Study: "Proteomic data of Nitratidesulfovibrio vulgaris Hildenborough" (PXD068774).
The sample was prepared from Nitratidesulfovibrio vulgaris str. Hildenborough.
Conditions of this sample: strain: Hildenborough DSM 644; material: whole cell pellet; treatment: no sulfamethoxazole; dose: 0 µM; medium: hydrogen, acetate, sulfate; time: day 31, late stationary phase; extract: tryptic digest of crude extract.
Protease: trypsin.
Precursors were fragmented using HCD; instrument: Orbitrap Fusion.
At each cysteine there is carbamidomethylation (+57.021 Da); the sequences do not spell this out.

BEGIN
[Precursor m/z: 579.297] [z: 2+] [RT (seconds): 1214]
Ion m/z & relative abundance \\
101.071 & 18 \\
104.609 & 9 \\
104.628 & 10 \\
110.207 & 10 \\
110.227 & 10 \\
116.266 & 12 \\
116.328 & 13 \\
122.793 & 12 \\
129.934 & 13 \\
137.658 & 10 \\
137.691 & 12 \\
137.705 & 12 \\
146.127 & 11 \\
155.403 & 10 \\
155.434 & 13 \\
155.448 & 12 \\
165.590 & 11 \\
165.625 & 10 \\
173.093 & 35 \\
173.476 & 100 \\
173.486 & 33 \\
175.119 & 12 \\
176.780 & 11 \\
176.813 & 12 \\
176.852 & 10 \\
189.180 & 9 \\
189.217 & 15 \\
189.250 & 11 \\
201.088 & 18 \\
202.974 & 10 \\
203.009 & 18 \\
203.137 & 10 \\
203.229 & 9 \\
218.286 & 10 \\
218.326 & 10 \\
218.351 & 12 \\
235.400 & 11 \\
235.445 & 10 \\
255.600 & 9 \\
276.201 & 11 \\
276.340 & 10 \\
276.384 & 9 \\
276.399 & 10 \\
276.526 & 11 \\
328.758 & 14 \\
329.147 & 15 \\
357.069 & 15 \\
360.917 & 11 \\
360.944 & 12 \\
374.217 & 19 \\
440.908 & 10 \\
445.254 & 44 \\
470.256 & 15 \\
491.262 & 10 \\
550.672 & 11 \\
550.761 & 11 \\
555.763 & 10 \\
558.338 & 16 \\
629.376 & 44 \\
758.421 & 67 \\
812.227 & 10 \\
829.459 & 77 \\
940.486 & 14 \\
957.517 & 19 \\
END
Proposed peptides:
- AEQAEALAAQR [high]
Chemical formula: C47H80N16O18
Calculated mass: 1156.5836 Da
Backbone bonds with an ion: 8 of 10
From protein: Phosphoenolpyruvate synthase (DVU_1833, Q72B07)
Explained peaks: immonium Q 101.071; a2 173.093; y1 175.119; b2 201.088; b3 329.147; y3 374.217; y4 445.254; y9-H2O++ 470.256; y5 558.338; y6 629.376; y7 758.421; y8 829.459; y9-NH3 940.486; y9 957.517